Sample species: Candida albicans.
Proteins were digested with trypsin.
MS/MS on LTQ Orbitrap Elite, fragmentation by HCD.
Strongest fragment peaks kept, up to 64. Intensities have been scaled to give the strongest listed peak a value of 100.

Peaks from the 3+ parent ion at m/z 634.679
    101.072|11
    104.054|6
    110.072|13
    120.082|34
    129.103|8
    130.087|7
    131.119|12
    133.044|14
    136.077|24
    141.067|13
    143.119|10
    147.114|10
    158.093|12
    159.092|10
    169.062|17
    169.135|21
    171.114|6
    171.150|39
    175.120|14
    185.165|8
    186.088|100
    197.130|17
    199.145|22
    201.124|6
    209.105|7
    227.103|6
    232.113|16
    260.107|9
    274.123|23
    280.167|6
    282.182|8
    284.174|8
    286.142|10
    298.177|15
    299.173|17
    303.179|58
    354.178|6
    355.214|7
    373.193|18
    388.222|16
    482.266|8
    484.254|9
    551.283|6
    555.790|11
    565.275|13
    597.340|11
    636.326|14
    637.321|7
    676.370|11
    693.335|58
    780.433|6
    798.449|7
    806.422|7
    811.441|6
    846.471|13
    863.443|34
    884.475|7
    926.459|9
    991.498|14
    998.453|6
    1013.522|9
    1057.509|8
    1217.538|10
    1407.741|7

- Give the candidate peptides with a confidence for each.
  ANIPVTTTLQGLGAFDQR (0.99)

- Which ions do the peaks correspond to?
  * 101.072 = immonium Q
* 120.082 = immonium F
* 143.119 = int. GL-CO
* 158.093 = a2
* 169.062 = b2-NH3
* 169.135 = int. PV-CO
* 171.114 = int. GL
* 175.120 = y1
* 186.088 = b2
* 197.130 = int. PV
* 201.124 = int. VT
* 280.167 = int. PVT-H2O
* 298.177 = int. PVT
* 299.173 = b3
* 303.179 = y2
* 565.275 = y4
* 693.335 = y6
* 780.433 = b8-H2O
* 798.449 = b8
* 806.422 = y7
* 863.443 = y8
* 991.498 = y9
* 1407.741 = y13
Probably mixed in: VVLC(cam)VLC(cam)MDDVIEAHK [z=3] - y1 147.114, b2 199.145, y2 284.174, y3 355.214, y4 484.254, y5 597.340, y7 811.441, y8 926.459, y9 1057.509, y10 1217.538